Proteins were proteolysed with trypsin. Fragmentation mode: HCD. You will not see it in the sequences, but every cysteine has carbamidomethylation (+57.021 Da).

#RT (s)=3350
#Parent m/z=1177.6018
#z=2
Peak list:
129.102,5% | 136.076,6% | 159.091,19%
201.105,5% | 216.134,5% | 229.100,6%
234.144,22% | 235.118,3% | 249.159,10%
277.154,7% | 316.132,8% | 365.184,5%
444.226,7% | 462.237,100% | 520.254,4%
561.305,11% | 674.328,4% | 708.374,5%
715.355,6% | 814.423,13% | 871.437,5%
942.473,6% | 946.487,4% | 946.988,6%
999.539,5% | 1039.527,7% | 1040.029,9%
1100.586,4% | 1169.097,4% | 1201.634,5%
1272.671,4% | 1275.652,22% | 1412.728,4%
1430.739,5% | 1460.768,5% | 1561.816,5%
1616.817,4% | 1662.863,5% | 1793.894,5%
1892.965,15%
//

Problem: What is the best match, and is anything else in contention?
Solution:
  IYWGTATTGKPHVAYFVPMSK, 0.99

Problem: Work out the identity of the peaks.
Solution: y1-18 129.10 | imm(Y) 136.08 | imm(W) 159.09 | PM-28 internal 201.11 | y2-18 216.13 | PM internal 229.10 | y2 234.14 | PH internal 235.12 | a2 249.16 | b2 277.15 | PMS internal 316.13 | y3 365.18 | y4-18 444.23 | y4 462.24 | b4 520.25 | y5 561.31 | b6-18 674.33 | y6 708.37 | PHVAYF internal 715.36 | y7 871.44 | y8 942.47 | y18^2 946.49 | b17^2 946.99 | y19^2 1039.53 | y19^2 iso1 1040.03 | precursor-17^2 1169.10 | y11 1275.65 | b13 1412.73 | y13 1460.77 | y14 1561.82 | y15 1662.86 | b16 1793.89 | b17 1892.97

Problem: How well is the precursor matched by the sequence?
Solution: Using the theoretical m/z of 1177.6037, one obtains an error of -1.6 ppm.

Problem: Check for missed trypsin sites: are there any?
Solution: No missed cleavages.

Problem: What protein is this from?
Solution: Tyrosine--tRNA ligase, cytoplasmic (YARS1, P54577), residues 38 to 58.

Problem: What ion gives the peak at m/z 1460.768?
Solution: m/z 1460.768 represents y13, namely the last 13 residues (GKPHVAYFVPMSK), charge 1+.